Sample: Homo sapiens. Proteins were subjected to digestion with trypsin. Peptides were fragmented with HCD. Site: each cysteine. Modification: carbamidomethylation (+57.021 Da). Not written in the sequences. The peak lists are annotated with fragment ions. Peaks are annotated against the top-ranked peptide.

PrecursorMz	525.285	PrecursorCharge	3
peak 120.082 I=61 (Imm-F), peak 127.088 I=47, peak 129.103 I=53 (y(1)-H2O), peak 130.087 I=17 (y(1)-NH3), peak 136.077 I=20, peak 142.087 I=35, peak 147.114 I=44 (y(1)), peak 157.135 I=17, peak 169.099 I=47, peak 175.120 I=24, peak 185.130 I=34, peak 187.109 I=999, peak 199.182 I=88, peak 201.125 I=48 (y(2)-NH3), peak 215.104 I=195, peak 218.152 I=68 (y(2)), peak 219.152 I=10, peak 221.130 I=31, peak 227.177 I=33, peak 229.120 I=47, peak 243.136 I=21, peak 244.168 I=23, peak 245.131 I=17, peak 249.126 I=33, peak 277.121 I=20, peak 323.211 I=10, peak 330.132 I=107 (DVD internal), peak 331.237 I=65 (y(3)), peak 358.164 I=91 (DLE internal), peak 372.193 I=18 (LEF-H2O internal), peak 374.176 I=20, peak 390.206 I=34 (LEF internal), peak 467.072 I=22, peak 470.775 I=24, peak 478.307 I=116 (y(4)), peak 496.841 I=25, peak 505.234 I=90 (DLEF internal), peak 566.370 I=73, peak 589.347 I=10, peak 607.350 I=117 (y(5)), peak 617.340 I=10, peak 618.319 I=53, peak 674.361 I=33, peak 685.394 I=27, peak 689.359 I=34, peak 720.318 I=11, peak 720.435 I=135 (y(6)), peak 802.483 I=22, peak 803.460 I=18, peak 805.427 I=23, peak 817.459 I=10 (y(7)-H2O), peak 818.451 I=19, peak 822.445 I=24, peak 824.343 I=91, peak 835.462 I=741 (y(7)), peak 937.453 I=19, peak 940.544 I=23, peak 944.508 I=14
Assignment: (+42.01)-SPVAKDVDLEFLAK
Confidence: good
Chemical formula: C72H116N16O23
Intensity explained: 44%
Bond coverage: 7 of 13
Observed mass: 1572.833 Da